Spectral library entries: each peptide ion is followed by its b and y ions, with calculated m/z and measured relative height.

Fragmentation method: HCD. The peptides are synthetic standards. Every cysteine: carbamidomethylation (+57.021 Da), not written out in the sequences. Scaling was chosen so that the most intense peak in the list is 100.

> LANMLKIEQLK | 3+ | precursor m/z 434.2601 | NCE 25
- '147.113' '21' [y1+]
- '185.128' '62' [b2+]
- '260.197' '16' [y2+]
- '315.695' '5' [y5++]
- '336.199' '7' [b6++]
- '379.742' '4' [y6++]
- '388.255' '17' [y3+]
- '436.284' '3' [y7++]
- '457.262' '2' [b8++]
- '501.804' '27' [y8++]
- '517.298' '64' [y4+]
- '558.826' '90' [y9++]
- '594.344' '71' [y10++]
- '630.382' '100' [y5+]
- '671.391' '17' [b6+]
- '758.477' '5' [y6+]
- '1041.576' '4' [b9+]

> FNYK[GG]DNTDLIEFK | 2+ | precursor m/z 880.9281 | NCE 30
- '147.113' '26' [y1+]
- '262.119' '78' [b2+]
- '294.181' '60' [y2+]
- '423.224' '53' [y3+]
- '425.182' '12' [b3+]
- '536.308' '21' [y4+]
- '649.392' '18' [y5+]
- '667.320' '7' [b4+]
- '668.841' '12' [y10++]
- '750.372' '47' [y11++]
- '764.419' '9' [y6+]
- '807.394' '10' [y12++]
- '865.467' '24' [y7+]
- '979.509' '26' [y8+]
- '1094.536' '100' [y9+]
- '1225.548' '6' [b9+]
- '1336.674' '33' [y10+]
- '1338.632' '9' [b10+]
- '1499.738' '12' [y11+]

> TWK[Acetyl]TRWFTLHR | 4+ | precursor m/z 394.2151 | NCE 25
- '156.593' '3' [y2++]
- '175.119' '13' [y1+]
- '213.135' '6' [y3++]
- '263.658' '2' [y4++]
- '288.134' '14' [b2+]
- '312.178' '38' [y2+]
- '372.874' '10' [y8+++]
- '425.262' '25' [y3+]
- '429.575' '100' [y9+++]
- '491.602' '43' [y10+++]
- '508.283' '8' [y7++]
- '526.310' '33' [y4+]
- '558.807' '50' [y8++]
- '643.859' '45' [y9++]
- '673.378' '8' [y5+]
- '859.457' '2' [y6+]

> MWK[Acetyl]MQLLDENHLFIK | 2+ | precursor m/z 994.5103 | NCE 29
- '147.113' '5' [y1+]
- '260.197' '10' [y2+]
- '318.127' '11' [b2+]
- '407.265' '10' [y3+]
- '488.233' '100' [b3+]
- '520.349' '9' [y4+]
- '619.273' '7' [b4+]
- '657.408' '7' [y5+]
- '747.332' '9' [b5+]
- '835.950' '19' [y13++]
- '860.416' '10' [b6+]
- '900.494' '26' [y7+]
- '1015.521' '38' [y8+]
- '1128.605' '45' [y9+]
- '1241.689' '44' [y10+]
- '1369.747' '32' [y11+]
- '1468.671' '7' [b11+]
- '1500.788' '48' [y12+]

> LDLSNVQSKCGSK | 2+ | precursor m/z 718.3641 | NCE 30
- '147.113' '24' [y1+]
- '229.118' '50' [b2+]
- '234.145' '15' [y2+]
- '291.166' '11' [y3+]
- '342.202' '13' [b3+]
- '429.234' '8' [b4+]
- '451.197' '31' [y4+]
- '547.767' '47' [y10++]
- '579.292' '20' [y5+]
- '604.309' '100' [y11++]
- '642.346' '20' [b6+]
- '661.822' '38' [y12++]
- '666.324' '48' [y6+]
- '794.383' '72' [y7+]
- '893.451' '36' [y8+]
- '1007.494' '39' [y9+]
- '1094.526' '62' [y10+]

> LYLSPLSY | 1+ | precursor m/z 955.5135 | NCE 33
- '182.081' '4' [y1+]
- '269.113' '33' [y2+]
- '277.155' '59' [b2+]
- '382.197' '10' [y3+]
- '390.239' '15' [b3+]
- '477.271' '12' [b4+]
- '479.250' '100' [y4+]
- '566.282' '21' [y5+]
- '574.324' '12' [b5+]
- '687.408' '4' [b6+]